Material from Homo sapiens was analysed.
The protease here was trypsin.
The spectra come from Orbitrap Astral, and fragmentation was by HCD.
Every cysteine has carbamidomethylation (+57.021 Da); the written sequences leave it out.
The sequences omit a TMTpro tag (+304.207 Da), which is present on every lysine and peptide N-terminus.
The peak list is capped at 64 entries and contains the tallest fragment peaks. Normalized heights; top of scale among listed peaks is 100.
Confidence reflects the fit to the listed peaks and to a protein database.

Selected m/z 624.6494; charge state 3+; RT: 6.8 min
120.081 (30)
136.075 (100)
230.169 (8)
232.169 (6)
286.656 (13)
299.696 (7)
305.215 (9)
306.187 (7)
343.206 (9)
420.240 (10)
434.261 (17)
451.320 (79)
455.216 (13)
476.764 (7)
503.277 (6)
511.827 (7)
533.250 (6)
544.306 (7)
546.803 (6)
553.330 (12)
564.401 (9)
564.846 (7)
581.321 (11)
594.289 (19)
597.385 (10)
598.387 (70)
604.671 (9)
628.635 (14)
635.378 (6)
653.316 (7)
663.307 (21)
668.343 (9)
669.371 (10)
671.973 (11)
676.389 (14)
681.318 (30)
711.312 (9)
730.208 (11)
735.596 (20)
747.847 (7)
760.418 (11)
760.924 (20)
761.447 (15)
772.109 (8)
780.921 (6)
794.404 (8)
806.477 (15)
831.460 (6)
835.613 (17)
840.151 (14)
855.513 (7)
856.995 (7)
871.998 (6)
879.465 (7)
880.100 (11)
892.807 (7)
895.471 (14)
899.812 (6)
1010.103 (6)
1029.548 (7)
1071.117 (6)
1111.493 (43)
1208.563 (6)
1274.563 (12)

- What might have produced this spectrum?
  ECSLDSDYFK (99%)

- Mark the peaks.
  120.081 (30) [Imm-F]
136.075 (100) [Imm-Y]
230.169 (8) [?]
232.169 (6) [?]
286.656 (13) [?]
299.696 (7) [y2^2+]
305.215 (9) [cleaved tag]
306.187 (7) [?]
343.206 (9) [?]
420.240 (10) [?]
434.261 (17) [b1]
451.320 (79) [y1]
455.216 (13) [?]
476.764 (7) [?]
503.277 (6) [?]
511.827 (7) [?]
533.250 (6) [?]
544.306 (7) [?]
546.803 (6) [?]
553.330 (12) [?]
564.401 (9) [?]
564.846 (7) [?]
581.321 (11) [?]
594.289 (19) [b2]
597.385 (10) [?]
598.387 (70) [y2]
604.671 (9) [?]
628.635 (14) [?]
635.378 (6) [?]
653.316 (7) [a3]
663.307 (21) [b3-H2O]
668.343 (9) [?]
669.371 (10) [?]
671.973 (11) [?]
676.389 (14) [?]
681.318 (30) [b3]
711.312 (9) [?]
730.208 (11) [?]
735.596 (20) [?]
747.847 (7) [?]
760.418 (11) [?]
760.924 (20) [?]
761.447 (15) [y3]
772.109 (8) [?]
780.921 (6) [?]
794.404 (8) [b4]
806.477 (15) [?]
831.460 (6) [?]
835.613 (17) [?]
840.151 (14) [?]
855.513 (7) [?]
856.995 (7) [?]
871.998 (6) [?]
879.465 (7) [?]
880.100 (11) [?]
892.807 (7) [?]
895.471 (14) [?]
899.812 (6) [?]
1010.103 (6) [?]
1029.548 (7) [?]
1071.117 (6) [?]
1111.493 (43) [b7]
1208.563 (6) [?]
1274.563 (12) [b8]

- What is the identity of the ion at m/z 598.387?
  m/z 598.387, ion y2, the last 2 residues (FK), charge 1+.